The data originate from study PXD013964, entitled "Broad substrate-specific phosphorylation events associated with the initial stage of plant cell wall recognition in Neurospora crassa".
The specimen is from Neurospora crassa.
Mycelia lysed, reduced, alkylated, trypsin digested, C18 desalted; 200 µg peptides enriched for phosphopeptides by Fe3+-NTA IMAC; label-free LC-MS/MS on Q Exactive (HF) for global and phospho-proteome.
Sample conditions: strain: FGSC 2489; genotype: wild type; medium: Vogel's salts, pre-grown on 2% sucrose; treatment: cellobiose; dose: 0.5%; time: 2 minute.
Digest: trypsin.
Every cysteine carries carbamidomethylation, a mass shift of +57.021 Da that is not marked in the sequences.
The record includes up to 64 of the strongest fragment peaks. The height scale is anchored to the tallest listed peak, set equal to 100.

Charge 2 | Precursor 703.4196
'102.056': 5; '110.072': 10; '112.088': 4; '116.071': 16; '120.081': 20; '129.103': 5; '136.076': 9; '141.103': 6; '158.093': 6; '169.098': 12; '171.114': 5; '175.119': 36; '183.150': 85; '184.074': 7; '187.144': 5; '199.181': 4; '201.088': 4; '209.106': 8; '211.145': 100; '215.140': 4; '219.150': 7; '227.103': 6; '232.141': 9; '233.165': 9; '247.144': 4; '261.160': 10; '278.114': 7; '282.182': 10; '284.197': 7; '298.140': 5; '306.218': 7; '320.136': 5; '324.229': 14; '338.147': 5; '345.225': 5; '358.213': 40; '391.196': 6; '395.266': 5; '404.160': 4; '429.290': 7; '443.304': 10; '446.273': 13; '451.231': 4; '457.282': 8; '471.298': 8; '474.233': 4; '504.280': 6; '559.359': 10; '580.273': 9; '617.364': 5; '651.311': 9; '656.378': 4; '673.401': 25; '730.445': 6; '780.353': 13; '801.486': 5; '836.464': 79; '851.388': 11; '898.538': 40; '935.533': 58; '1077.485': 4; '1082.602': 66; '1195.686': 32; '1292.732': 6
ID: LPLFVYNLTIGR (0.90)
PTMs: none | Calculated monoisotopic mass: 1404.8129 Da | Precursor mass error: +8.3 ppm | Bonds covered: 11 of 11 | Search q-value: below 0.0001 | Source protein: DnaJ domain-containing protein (NCU02490, Q7SG74) | Residues: 367-378 | Observed mass: 1404.825 Da | Order not shown by the fragments: none
Identified fragments:
  112.088 imm(R-17)
  120.081 imm(F)
  136.076 imm(Y)
  158.093 y1-17
  171.114 internal-IG
  175.119 y1
  183.150 a2
  187.144 internal-LT-28
  211.145 b2
  215.140 internal-LT
  219.150 internal-FV-28
  232.141 y2
  233.165 internal-LF-28
  247.144 internal-FV
  261.160 internal-LF
  278.114 internal-YN
  306.218 b3-18
  324.229 b3
  345.225 y3
  358.213 internal-PLF
  391.196 internal-YNL
  443.304 a4
  446.273 y4
  457.282 internal-PLFV
  471.298 b4
  559.359 y5
  656.378 y6-17
  673.401 y6
  836.464 y7
  935.533 y8
  1082.602 y9
  1195.686 y10
  1292.732 y11